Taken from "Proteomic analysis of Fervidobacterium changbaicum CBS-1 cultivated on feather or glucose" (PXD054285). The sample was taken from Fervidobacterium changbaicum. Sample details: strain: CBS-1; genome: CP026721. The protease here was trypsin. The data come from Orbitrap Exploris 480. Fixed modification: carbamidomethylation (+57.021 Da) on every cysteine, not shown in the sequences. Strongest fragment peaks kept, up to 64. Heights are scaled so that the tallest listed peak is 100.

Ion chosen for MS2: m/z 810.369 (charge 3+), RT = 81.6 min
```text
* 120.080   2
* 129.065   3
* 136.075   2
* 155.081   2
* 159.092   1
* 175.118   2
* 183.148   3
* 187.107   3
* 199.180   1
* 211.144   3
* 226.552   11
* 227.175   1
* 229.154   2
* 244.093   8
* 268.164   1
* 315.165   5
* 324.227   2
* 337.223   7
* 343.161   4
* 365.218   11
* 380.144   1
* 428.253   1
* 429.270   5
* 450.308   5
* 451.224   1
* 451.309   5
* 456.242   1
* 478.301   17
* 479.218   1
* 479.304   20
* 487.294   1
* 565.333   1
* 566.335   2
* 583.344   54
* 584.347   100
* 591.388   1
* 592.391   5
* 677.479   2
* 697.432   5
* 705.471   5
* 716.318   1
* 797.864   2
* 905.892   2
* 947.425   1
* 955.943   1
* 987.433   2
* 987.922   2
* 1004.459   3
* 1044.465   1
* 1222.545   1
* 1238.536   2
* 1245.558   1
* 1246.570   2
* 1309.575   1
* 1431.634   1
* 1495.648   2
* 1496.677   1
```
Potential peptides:
- GADVIYTDVWASM(+15.99)GEEDKAAER, 90%
Formula: C103H157N27O39S
Explained intensity: 12%
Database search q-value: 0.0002
Protein match: Ornithine carbamoyltransferase (argF, A0ABX5QQI8)
Location: 224-245
Organism: Fervidobacterium changbaicum
Observed mass: 2428.085 Da
Order not shown by the fragments: G1-A2, T7-D8, S12-M13, E15-E21
Interpreted peaks:
mz,ion
175.118,y1
947.425,y8
1004.459,y9
1238.536,y11
1309.575,y12
1495.648,y13
797.864,y14++
905.892,y16++
987.433,y17++
129.065,b2
244.093,b3
343.161,b4
456.242,b5
315.165,a4
428.253,a5
136.075,imm Y
159.092,imm W